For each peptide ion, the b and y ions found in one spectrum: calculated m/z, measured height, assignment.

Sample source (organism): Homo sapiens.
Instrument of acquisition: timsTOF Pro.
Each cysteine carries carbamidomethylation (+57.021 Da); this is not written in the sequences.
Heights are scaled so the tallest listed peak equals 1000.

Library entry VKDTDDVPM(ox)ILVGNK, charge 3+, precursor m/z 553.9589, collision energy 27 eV
MZ=261.156; rel_int=359; ann=y2
MZ=318.177; rel_int=490; ann=y3
MZ=343.198; rel_int=444; ann=b3
MZ=417.246; rel_int=813; ann=y4
MZ=435.714; rel_int=541; ann=b8^2
MZ=444.245; rel_int=763; ann=b4
MZ=444.255; rel_int=1000; ann=y8^2
MZ=509.232; rel_int=581; ann=b9^2
MZ=530.330; rel_int=429; ann=y5
MZ=559.272; rel_int=268; ann=b5
MZ=643.414; rel_int=838; ann=y6
MZ=674.299; rel_int=818; ann=b6
MZ=757.382; rel_int=323; ann=b14^2
MZ=773.368; rel_int=344; ann=b7
MZ=790.449; rel_int=530; ann=y7
MZ=887.502; rel_int=359; ann=y8
MZ=986.570; rel_int=354; ann=y9
MZ=1017.456; rel_int=252; ann=b9
MZ=1130.540; rel_int=222; ann=b10

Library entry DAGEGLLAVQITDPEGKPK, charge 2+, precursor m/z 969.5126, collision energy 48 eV
MZ=244.093; rel_int=157; ann=b3
MZ=244.166; rel_int=134; ann=y2
MZ=372.261; rel_int=165; ann=y3
MZ=373.135; rel_int=47; ann=b4
MZ=429.282; rel_int=69; ann=y4
MZ=430.157; rel_int=215; ann=b5
MZ=543.241; rel_int=1000; ann=b6
MZ=558.325; rel_int=69; ann=y5
MZ=655.377; rel_int=952; ann=y6
MZ=656.325; rel_int=508; ann=b7
MZ=727.362; rel_int=423; ann=b8
MZ=770.404; rel_int=241; ann=y7
MZ=826.430; rel_int=194; ann=b9
MZ=871.452; rel_int=493; ann=y8
MZ=954.489; rel_int=244; ann=b10
MZ=984.536; rel_int=323; ann=y9
MZ=1067.573; rel_int=133; ann=b11
MZ=1112.595; rel_int=541; ann=y10
MZ=1168.621; rel_int=65; ann=b12
MZ=1211.663; rel_int=353; ann=y11
MZ=1282.700; rel_int=382; ann=y12
MZ=1283.648; rel_int=100; ann=b13
MZ=1395.784; rel_int=99; ann=y13
MZ=1508.868; rel_int=46; ann=y14
MZ=1565.890; rel_int=95; ann=y15
MZ=1694.860; rel_int=14; ann=b17

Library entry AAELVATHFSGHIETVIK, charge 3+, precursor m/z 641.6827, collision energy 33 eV
MZ=260.197; rel_int=533; ann=y2
MZ=359.265; rel_int=408; ann=y3
MZ=385.208; rel_int=977; ann=b4
MZ=460.313; rel_int=515; ann=y4
MZ=514.264; rel_int=65; ann=b10^2
MZ=589.356; rel_int=278; ann=y5
MZ=611.304; rel_int=592; ann=b12^2
MZ=634.343; rel_int=1000; ann=y11^2
MZ=684.867; rel_int=858; ann=y12^2
MZ=702.440; rel_int=816; ann=y6
MZ=720.386; rel_int=574; ann=y13^2
MZ=732.367; rel_int=485; ann=b14^2
MZ=769.920; rel_int=728; ann=y14^2
MZ=793.420; rel_int=681; ann=b8
MZ=826.462; rel_int=692; ann=y15^2
MZ=890.983; rel_int=627; ann=y16^2
MZ=896.520; rel_int=473; ann=y8
MZ=926.502; rel_int=781; ann=y17^2
MZ=940.489; rel_int=349; ann=b9
MZ=983.552; rel_int=249; ann=y9
MZ=1130.620; rel_int=503; ann=y10
MZ=1267.679; rel_int=213; ann=y11

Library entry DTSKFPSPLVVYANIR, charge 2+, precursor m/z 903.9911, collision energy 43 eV
MZ=432.209; rel_int=112; ann=b4
MZ=473.283; rel_int=494; ann=y4
MZ=579.277; rel_int=1000; ann=b5
MZ=636.346; rel_int=265; ann=y5
MZ=676.330; rel_int=482; ann=b6
MZ=735.415; rel_int=353; ann=y6
MZ=763.362; rel_int=147; ann=b7
MZ=834.483; rel_int=359; ann=y7
MZ=1044.620; rel_int=312; ann=y9
MZ=1131.652; rel_int=371; ann=y10
MZ=1171.636; rel_int=424; ann=b11
MZ=1228.705; rel_int=429; ann=y11
MZ=1375.773; rel_int=435; ann=y12

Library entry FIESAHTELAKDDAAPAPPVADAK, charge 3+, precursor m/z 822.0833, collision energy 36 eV
MZ=685.330; rel_int=392; ann=b6
MZ=697.388; rel_int=808; ann=y7
MZ=764.868; rel_int=685; ann=b14^2
MZ=768.425; rel_int=654; ann=y8
MZ=786.378; rel_int=569; ann=b7
MZ=800.386; rel_int=554; ann=b15^2
MZ=848.912; rel_int=461; ann=b16^2
MZ=865.478; rel_int=977; ann=y9
MZ=884.431; rel_int=1000; ann=b17^2
MZ=936.515; rel_int=662; ann=y10
MZ=994.508; rel_int=754; ann=y20^2
MZ=1038.024; rel_int=815; ann=y21^2
MZ=1099.542; rel_int=531; ann=b10
MZ=1227.637; rel_int=646; ann=b11
MZ=1436.738; rel_int=385; ann=y15
MZ=1599.765; rel_int=69; ann=b15

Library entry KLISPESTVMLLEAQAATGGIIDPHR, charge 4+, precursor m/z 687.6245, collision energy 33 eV
MZ=334.703; rel_int=783; ann=b6^2
MZ=404.227; rel_int=434; ann=y7^2
MZ=409.231; rel_int=770; ann=y3
MZ=524.258; rel_int=704; ann=y4
MZ=637.342; rel_int=546; ann=y5
MZ=668.398; rel_int=368; ann=b6
MZ=755.430; rel_int=1000; ann=b7
MZ=774.910; rel_int=540; ann=y15^2
MZ=820.950; rel_int=454; ann=b15^2
MZ=856.469; rel_int=540; ann=b16^2
MZ=856.477; rel_int=441; ann=b8
MZ=864.469; rel_int=520; ann=y8
MZ=955.546; rel_int=230; ann=b9
MZ=965.516; rel_int=605; ann=y9
MZ=1036.553; rel_int=171; ann=y10
MZ=1086.586; rel_int=506; ann=b10
MZ=1107.591; rel_int=434; ann=y11
MZ=1235.649; rel_int=145; ann=y12

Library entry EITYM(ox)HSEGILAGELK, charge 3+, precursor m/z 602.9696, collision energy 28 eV
MZ=243.134; rel_int=227; ann=b2
MZ=446.261; rel_int=496; ann=y4
MZ=517.298; rel_int=759; ann=y5
MZ=589.263; rel_int=1000; ann=b10^2
MZ=630.382; rel_int=766; ann=y6
MZ=743.466; rel_int=482; ann=y7
MZ=782.887; rel_int=567; ann=y14^2
MZ=800.488; rel_int=575; ann=y8
MZ=1016.562; rel_int=340; ann=y10
MZ=1153.621; rel_int=376; ann=y11
MZ=1177.519; rel_int=347; ann=b10

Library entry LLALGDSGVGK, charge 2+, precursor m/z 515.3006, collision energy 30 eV
MZ=227.175; rel_int=232; ann=b2
MZ=360.224; rel_int=586; ann=y4
MZ=447.256; rel_int=325; ann=y5
MZ=562.283; rel_int=300; ann=y6
MZ=619.305; rel_int=447; ann=y7
MZ=732.389; rel_int=307; ann=y8
MZ=803.426; rel_int=1000; ann=y9
MZ=916.510; rel_int=186; ann=y10

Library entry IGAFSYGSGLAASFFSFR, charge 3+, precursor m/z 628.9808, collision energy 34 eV
MZ=322.187; rel_int=287; ann=y2
MZ=409.219; rel_int=466; ann=y3
MZ=556.288; rel_int=1000; ann=y4
MZ=696.335; rel_int=198; ann=b7
MZ=703.356; rel_int=507; ann=y5
MZ=705.346; rel_int=205; ann=y13^2
MZ=783.367; rel_int=317; ann=b8
MZ=790.388; rel_int=854; ann=y6
MZ=822.396; rel_int=220; ann=y15^2
MZ=840.389; rel_int=481; ann=b9
MZ=861.425; rel_int=466; ann=y7
MZ=932.462; rel_int=429; ann=y8
MZ=953.473; rel_int=269; ann=b10
MZ=1024.510; rel_int=720; ann=b11
MZ=1045.547; rel_int=321; ann=y9
MZ=1102.568; rel_int=362; ann=y10
MZ=1246.621; rel_int=351; ann=y12

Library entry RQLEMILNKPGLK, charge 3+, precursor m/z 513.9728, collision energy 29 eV
MZ=285.167; rel_int=292; ann=b2
MZ=398.251; rel_int=188; ann=b3
MZ=414.271; rel_int=410; ann=y4
MZ=527.294; rel_int=1000; ann=b4
MZ=542.366; rel_int=279; ann=y5
MZ=612.350; rel_int=150; ann=b10^2
MZ=656.409; rel_int=408; ann=y6
MZ=658.334; rel_int=800; ann=b5
MZ=697.403; rel_int=150; ann=b12^2
MZ=769.493; rel_int=704; ann=y7
MZ=771.418; rel_int=385; ann=b6
MZ=882.577; rel_int=240; ann=y8
MZ=884.502; rel_int=152; ann=b7
MZ=998.545; rel_int=117; ann=b8
MZ=1013.618; rel_int=98; ann=y9

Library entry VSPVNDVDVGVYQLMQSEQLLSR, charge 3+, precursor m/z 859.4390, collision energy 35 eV
MZ=262.151; rel_int=1000; ann=y2
MZ=375.235; rel_int=444; ann=y3
MZ=488.319; rel_int=511; ann=y4
MZ=546.279; rel_int=834; ann=y9^2
MZ=612.299; rel_int=68; ann=b6
MZ=616.378; rel_int=564; ann=y5
MZ=711.367; rel_int=496; ann=b7
MZ=745.420; rel_int=639; ann=y6
MZ=748.382; rel_int=752; ann=y12^2
MZ=826.394; rel_int=496; ann=b8
MZ=832.452; rel_int=376; ann=y7
MZ=925.463; rel_int=722; ann=b9
MZ=960.511; rel_int=459; ann=y8
MZ=982.484; rel_int=654; ann=b10
MZ=1081.552; rel_int=767; ann=b11
MZ=1091.551; rel_int=542; ann=y9
MZ=1097.544; rel_int=842; ann=y19^2
MZ=1204.635; rel_int=594; ann=y10
MZ=1372.674; rel_int=353; ann=b13

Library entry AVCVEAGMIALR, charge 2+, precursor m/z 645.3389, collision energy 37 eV
MZ=331.143; rel_int=342; ann=b3
MZ=359.240; rel_int=302; ann=y3
MZ=472.324; rel_int=291; ann=y4
MZ=559.254; rel_int=298; ann=b5
MZ=603.365; rel_int=254; ann=y5
MZ=630.292; rel_int=283; ann=b6
MZ=660.386; rel_int=210; ann=y6
MZ=731.423; rel_int=1000; ann=y7
MZ=860.466; rel_int=853; ann=y8
MZ=959.534; rel_int=485; ann=y9
MZ=1119.565; rel_int=180; ann=y10